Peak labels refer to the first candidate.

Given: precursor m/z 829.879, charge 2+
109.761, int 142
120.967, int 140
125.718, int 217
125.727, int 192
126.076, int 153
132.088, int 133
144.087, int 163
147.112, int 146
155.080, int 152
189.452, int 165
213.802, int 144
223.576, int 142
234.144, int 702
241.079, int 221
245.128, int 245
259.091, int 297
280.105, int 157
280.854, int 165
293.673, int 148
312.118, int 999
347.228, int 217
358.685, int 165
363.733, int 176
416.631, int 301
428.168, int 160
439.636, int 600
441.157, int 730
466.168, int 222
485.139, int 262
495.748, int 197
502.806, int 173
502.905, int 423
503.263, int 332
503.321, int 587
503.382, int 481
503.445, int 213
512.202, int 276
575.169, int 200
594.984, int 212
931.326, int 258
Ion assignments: {"y(1) +K": 147.112, "y(2) +S": 234.144, "y(3) +L": 347.228, "b(3) +Q(-17.03)AE": 312.118, "b(4) +E": 441.157, "b(5) +A": 512.202, "a(2)": 155.080}
Shortlist:
* Q(-17.03)AEEAEEQSNVNLSK [0.05]
* QAEEAEEQSN(-17.03)VNLSK [0.05]
* QAEEAEEQSNVN(-17.03)LSK [0.05]
* QAEEAEEQ(-17.03)SNVNLSK [0.05]
* anything else [0.80]
Neutral mass: 1657.743 Da

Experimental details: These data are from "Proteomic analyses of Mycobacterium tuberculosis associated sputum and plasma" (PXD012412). The study covers Mycobacterium tuberculosis and Homo sapiens. The sample: extract: FASP tryptic digest. Proteins were proteolysed with trypsin. Acquisition: HCD on Q Exactive.